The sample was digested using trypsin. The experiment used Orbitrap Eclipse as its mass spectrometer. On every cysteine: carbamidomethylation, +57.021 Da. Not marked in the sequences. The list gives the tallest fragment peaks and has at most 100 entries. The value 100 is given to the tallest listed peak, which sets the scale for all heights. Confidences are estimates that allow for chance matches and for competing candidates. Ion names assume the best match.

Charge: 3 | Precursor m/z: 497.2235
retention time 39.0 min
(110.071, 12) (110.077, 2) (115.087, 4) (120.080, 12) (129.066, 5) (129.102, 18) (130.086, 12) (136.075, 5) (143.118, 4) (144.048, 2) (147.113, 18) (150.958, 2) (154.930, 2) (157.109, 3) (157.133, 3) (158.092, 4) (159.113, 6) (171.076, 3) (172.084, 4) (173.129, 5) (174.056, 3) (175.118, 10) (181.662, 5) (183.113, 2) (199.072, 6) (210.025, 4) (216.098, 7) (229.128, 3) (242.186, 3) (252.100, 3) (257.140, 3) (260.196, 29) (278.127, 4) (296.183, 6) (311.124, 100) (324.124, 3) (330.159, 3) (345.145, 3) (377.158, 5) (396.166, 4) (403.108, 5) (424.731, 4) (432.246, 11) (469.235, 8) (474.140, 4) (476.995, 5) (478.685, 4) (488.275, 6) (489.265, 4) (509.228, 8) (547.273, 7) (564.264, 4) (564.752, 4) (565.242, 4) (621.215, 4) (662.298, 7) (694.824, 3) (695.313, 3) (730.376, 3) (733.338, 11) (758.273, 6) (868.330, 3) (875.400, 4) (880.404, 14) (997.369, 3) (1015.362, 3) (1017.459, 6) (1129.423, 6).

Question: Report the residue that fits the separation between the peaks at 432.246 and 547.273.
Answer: It works out to 115.027, which fits aspartate (D) (residue mass 115.027).

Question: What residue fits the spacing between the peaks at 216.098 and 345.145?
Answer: Gap of 129.047 observed, consistent with residue mass 129.043 for glutamate (E).

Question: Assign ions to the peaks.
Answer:
y2 260.20
y1-H2O 129.10
y1 147.11
y8 880.40
Imm-F 120.08
Imm-H 110.07
y1-NH3 130.09
y7 733.34
y4 432.25
y5 547.27
y6 662.30
b2 216.10
y9 1017.46
b2-NH3 199.07
int. DDGD 403.11
y10-NH3 2+ 564.75
y10-H2O 2+ 564.26
y2-H2O 242.19
b3 345.15

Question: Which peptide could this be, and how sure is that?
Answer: TNEQHFADDGDIK 99%

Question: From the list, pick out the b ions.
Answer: b2 and b3.